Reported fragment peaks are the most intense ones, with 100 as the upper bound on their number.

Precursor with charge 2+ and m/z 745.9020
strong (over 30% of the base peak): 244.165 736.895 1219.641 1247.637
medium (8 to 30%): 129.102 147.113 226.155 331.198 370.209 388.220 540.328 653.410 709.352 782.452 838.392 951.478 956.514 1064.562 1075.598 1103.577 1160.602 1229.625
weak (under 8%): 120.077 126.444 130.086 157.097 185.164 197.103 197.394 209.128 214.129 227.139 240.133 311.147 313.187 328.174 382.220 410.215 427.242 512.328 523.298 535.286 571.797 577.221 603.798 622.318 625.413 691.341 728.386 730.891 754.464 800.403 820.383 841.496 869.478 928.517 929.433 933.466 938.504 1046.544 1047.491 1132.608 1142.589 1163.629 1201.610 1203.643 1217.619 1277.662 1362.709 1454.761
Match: GRNVLIESSFGSPK [high, 99%]
Share of listed intensity explained: 90% | Backbone bonds with an ion: 12 of 13 | Source protein: Heat shock protein 60 (SMACR_02337, A0A8S8ZTK5) | Protein's organism: Sordaria macrospora | Order not shown by the fragments: G1-R2
Fragment ions:
129.102,y1-H2O
130.086,y1-NH3
147.113,y1
197.103,b2-NH3
214.129,b2
226.155,y2-H2O
227.139,y2-NH3
244.165,y2
311.147,b3-NH3
313.187,y3-H2O
328.174,b3
331.198,y3
370.209,y4-H2O
388.220,y4
410.215,b4-NH3
427.242,b4
512.328,a5
523.298,b5-NH3
535.286,y5
540.328,b5
571.797,b11-H2O++
622.318,y6
625.413,a6
653.410,b6
691.341,y7-H2O
709.352,y7
736.895,prec-H2O++
782.452,b7
820.383,y8-H2O
838.392,y8
869.478,b8
928.517,a9
933.466,y9-H2O
938.504,b9-H2O
951.478,y9
956.514,b9
1046.544,y10-H2O
1064.562,y10
1103.577,b10
1132.608,a11
1142.589,b11-H2O
1160.602,b11
1163.629,y11
1219.641,a12
1229.625,b12-H2O
1247.637,b12
1277.662,y12

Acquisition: Taxon: Sordaria macrospora. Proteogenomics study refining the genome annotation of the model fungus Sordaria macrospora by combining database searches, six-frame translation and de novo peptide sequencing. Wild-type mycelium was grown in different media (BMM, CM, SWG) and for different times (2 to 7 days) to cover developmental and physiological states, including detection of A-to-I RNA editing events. Sample conditions: strain: R19027 (wild type); genotype: wild type; genome: PRJNA391581; material: mycelium; time: 7 days; medium: BMM liquid medium; method: trypsin digestion, pH 8. Proteins were cut into peptides with trypsin.